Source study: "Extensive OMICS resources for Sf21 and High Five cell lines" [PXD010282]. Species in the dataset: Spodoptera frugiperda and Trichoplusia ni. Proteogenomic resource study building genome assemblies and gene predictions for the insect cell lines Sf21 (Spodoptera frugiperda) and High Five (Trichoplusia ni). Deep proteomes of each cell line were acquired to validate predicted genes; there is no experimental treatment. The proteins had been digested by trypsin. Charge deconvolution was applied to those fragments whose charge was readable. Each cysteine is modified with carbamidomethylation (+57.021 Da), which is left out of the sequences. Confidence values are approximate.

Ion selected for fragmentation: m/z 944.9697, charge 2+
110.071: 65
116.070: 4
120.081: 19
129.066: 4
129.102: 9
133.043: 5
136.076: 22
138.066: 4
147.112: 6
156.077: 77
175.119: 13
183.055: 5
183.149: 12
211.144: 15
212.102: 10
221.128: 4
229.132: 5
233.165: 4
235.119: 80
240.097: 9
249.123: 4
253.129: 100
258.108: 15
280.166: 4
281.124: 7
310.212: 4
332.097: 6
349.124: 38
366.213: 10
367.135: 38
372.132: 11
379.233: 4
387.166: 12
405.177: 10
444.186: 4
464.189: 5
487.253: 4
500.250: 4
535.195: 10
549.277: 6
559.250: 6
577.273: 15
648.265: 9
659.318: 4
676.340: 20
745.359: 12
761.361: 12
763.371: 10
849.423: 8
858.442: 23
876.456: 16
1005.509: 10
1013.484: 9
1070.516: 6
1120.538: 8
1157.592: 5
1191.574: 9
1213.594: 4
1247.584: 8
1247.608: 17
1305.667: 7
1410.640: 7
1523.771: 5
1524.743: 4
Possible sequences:
  NDHPLVSLPNCYILPH - almost certain
Mods: only the fixed ones
Explained intensity: 73%
Precursor neutral mass: 1887.925 Da
Termini: one end was not made by the enzyme
Fragment annotation:
  110.07 immonium H
  133.04 immonium C(cam)
  136.08 immonium Y
  138.07 y1-H2O
  156.08 y1
  183.15 internal-PL-CO
  211.14 internal-PL
  212.10 internal-PN
  235.12 y2-H2O
  253.13 y2
  310.21 internal-PLV
  349.12 b3-H2O
  366.21 y3
  367.14 b3
  372.13 internal-PNC
  464.19 b4
  487.25 b9++
  535.20 internal-PNCY
  549.28 a5
  577.27 b5
  659.32 b6-NH3
  676.34 b6
  745.36 b7-H2O
  761.36 internal-PNCYIL
  763.37 b7
  858.44 b8-H2O
  876.46 b8
  1013.48 y8
  1070.52 b10-NH3
  1213.59 y10
  1247.58 b11
  1410.64 b12